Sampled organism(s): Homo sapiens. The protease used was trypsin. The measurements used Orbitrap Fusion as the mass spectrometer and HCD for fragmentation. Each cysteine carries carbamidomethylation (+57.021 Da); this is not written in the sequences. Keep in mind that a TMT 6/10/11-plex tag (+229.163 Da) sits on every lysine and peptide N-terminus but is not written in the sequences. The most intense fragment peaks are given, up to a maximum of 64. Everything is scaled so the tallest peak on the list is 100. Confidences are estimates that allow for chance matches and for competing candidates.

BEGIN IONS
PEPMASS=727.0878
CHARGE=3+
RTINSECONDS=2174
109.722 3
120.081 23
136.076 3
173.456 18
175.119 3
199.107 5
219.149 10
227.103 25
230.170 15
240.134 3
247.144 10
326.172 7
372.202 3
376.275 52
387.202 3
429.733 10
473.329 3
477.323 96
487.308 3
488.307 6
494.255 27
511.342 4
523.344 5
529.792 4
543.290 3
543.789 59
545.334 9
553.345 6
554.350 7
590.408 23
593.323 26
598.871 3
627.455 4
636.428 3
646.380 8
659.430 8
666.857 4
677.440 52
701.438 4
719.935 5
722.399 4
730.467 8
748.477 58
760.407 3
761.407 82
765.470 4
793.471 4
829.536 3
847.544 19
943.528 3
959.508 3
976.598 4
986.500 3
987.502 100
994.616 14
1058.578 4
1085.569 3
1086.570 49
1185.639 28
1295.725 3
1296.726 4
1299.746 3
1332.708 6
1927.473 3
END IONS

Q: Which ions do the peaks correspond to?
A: 376.275 is y(1), 477.323 is y(2), 590.408 is y(3), 677.440 is y(4), 748.477 is y(5), 847.544 is y(6), 994.616 is y(7), 545.334 is b(3), 646.380 is b(4), 761.407 is b(5), 987.502 is b(7), 1086.570 is b(8), 1185.639 is b(9), 1332.708 is b(10), 659.430 is y(4)-H2O, 730.467 is y(5)-H2O, 829.536 is y(6)-H2O, 976.598 is y(7)-H2O, 959.508 is a(7), 1058.578 is a(8), 199.107 is internal PE-CO, 219.149 is internal VF-CO, 227.103 is internal PE, 247.144 is internal VF, 326.172 is internal PEV, 120.081 is imm. F, 230.170 is tag ion

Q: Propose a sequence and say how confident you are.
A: AMITDPEVVFVASLTK, very strong, 99%

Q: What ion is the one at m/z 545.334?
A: Assignment for m/z 545.334: b(3), i.e. the first 3 residues (AMI), charge 1+.

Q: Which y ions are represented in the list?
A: y1, y2, y3, y4, y5, y6 and y7.

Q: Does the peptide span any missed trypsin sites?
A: None.

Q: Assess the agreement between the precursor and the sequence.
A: A theoretical m/z of 727.0865 puts the error at +1.8 ppm.